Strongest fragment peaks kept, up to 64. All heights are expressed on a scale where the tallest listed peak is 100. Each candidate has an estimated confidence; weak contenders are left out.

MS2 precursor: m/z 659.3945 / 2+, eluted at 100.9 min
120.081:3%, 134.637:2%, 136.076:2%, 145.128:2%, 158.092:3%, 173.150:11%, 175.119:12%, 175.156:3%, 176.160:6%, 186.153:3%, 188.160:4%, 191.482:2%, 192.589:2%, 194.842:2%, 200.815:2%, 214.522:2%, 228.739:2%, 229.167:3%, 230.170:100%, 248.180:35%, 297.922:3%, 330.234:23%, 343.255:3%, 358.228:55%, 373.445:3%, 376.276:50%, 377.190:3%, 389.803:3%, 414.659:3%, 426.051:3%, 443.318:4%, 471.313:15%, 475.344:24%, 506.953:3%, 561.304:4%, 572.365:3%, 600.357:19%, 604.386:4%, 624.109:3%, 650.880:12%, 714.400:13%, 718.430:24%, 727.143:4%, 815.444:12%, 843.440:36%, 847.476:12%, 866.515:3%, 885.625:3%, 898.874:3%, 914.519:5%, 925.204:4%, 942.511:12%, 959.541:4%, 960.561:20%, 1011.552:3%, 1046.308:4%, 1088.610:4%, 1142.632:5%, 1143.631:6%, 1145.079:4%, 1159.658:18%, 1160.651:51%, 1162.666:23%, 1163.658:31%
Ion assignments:
376.276  y1 +K(tmt)
475.344  y2 +V
604.386  y3 +E
718.430  y4 +N
847.476  y5 +E
960.561  y6 +L
358.228  b1 +(tmt)-Q
471.313  b2 +L
600.357  b3 +E
714.400  b4 +N
843.440  b5 +E
942.511  b6 +V
330.234  a1
443.318  a2
572.365  a3
815.444  a5
914.519  a6
650.880  prec-NH3++
230.170  cleaved tag
Ranking:
1. (tmt)-QLENEVK(tmt) [99%]
Mods: a TMT 6/10/11-plex tag on the N-terminus and a TMT 6/10/11-plex tag on K7
Precursor mass error: +2.9 ppm
Explained intensity: 60%
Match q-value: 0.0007
Protein match: Periplakin (PPL, O60437)
Organism: Homo sapiens
Order taken from the database: none

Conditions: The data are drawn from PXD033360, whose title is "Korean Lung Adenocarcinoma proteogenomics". The sample was taken from Homo sapiens. Conditions of this sample: material: lung tissue; clinical group: never-smoker lung adenocarcinoma without EGFR or ALK alteration; extract: tryptic peptides, high-pH reversed-phase fraction, global proteome; fraction: 4. The sample was digested using trypsin. Instrument: Q Exactive, HCD.